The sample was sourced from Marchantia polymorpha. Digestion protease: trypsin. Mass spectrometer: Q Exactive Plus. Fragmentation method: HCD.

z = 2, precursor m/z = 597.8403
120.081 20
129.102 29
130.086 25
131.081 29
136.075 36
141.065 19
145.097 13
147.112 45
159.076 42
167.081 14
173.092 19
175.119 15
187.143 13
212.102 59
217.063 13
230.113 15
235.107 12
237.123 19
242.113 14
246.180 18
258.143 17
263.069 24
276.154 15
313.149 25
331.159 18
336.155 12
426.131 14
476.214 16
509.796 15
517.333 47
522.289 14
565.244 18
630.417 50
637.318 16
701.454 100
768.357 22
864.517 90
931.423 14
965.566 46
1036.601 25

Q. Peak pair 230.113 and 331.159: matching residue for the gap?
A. Here the gap is 101.046, a match for threonine (T) with its residue mass of 101.048.

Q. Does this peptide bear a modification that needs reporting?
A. Nope.

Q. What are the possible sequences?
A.
- ASATYALGTLVK, probability 99%

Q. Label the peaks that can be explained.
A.
129.102 y1-H2O+
130.086 y1-NH3+
131.081 a2+
136.075 immonium Y
141.065 b2-H2O+
145.097 int(AT-CO)
147.112 y1+
159.076 b2+
173.092 int(AT)
212.102 b3-H2O+
230.113 b3+
235.107 int(YA)
246.180 y2+
313.149 b4-H2O+
331.159 b4+
336.155 int(ATY)
476.214 b5-H2O+
509.796 y10-H2O++
517.333 y5+
630.417 y6+
701.454 y7+
864.517 y8+
965.566 y9+
1036.601 y10+
Apparently also in the isolation window: M(+15.99)DYMDFVEK/2 at m/z 597.25, with b2+ 263.069, y2+ 276.154, b3+ 426.131, y4+ 522.289, y5+ 637.318, y6+ 768.357, y7+ 931.423